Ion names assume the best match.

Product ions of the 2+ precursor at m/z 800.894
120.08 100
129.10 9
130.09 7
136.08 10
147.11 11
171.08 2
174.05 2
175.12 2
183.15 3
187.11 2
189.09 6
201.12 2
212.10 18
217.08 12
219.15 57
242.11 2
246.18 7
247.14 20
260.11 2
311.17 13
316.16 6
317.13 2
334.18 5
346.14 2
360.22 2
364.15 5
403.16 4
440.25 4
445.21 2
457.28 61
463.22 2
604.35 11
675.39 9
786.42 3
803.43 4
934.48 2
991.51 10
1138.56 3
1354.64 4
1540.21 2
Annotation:
* 120.08 = imm. F
* 129.10 = y1-H2O
* 130.09 = y1-NH3
* 147.11 = y1
* 187.11 = internal-VS
* 189.09 = internal-SE-CO
* 212.10 = internal-PN
* 217.08 = internal-SE
* 219.15 = a2
* 246.18 = y2
* 247.14 = b2
* 260.11 = internal-MQ
* 311.17 = internal-PNV
* 316.16 = b3-H2O
* 317.13 = internal-GMQ
* 334.18 = b3
* 346.14 = internal-SEF-H2O
* 360.22 = y3
* 364.15 = internal-SEF
* 440.25 = y4-NH3
* 445.21 = b4-H2O
* 457.28 = y4
* 463.22 = b4
* 604.35 = y5
* 675.39 = y6
* 786.42 = y7-NH3
* 803.43 = y7
* 934.48 = y8
* 991.51 = y9
* 1138.56 = y10
* 1354.64 = y12
Peptide: FVSEFGMQAFPNVK 0.99
Modifications: none
Formula: C75H109N17O20S
Theoretical neutral mass: 1599.7755 Da
Intensity explained: 94%
Bonds covered: 12 of 13
Order not shown by the fragments: F1-V2

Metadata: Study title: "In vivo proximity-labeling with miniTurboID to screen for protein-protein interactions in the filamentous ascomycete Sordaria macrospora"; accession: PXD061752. The sample was sourced from Sordaria macrospora. Recorded for this sample: material: mycelium, biotin affinity-enriched proteins; medium: Biomalt maize medium. Proteins were proteolysed with trypsin. Acquired on Q Exactive HF. Note that fragments of known charge are reported as if singly charged.